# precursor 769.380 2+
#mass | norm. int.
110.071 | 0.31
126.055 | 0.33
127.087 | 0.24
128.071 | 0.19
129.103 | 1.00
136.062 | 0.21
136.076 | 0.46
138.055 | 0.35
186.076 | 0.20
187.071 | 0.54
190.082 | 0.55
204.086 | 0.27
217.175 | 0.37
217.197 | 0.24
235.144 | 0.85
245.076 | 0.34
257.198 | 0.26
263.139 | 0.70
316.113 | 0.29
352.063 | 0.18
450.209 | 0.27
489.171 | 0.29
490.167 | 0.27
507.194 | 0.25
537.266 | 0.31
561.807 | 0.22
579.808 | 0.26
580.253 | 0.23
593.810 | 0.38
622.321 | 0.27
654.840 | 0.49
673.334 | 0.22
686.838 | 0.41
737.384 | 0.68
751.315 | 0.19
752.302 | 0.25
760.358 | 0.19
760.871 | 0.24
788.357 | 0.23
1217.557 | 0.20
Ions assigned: 110.07 = Imm-H; 257.20 = b_2; 537.27 = b_9^2; 593.81 = b_10^2; 622.32 = b_11^2; 686.84 = b_12^2; 737.38 = prec-CH4SO^2; 760.87 = prec-NH3^2; 788.36 = y_7; 1217.56 = y_11-CH4SO
What it could be:
1. KKMM(ox)SKHGEIGEF	65%
2. KKM(ox)MSKHGEIGEF	30%

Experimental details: Sampled organism(s): Hermetia illucens. The sample: material: whole larvae; time: fifth-instar larvae, 24 h after challenge; treatment: untreated control; extract: 8 M urea lysate, ultrafiltration filtrate (peptides). Proteolytic digestion was not part of the sample preparation. The peptide ions were fragmented by HCD; the mass spectrometer was Q Exactive HF-X.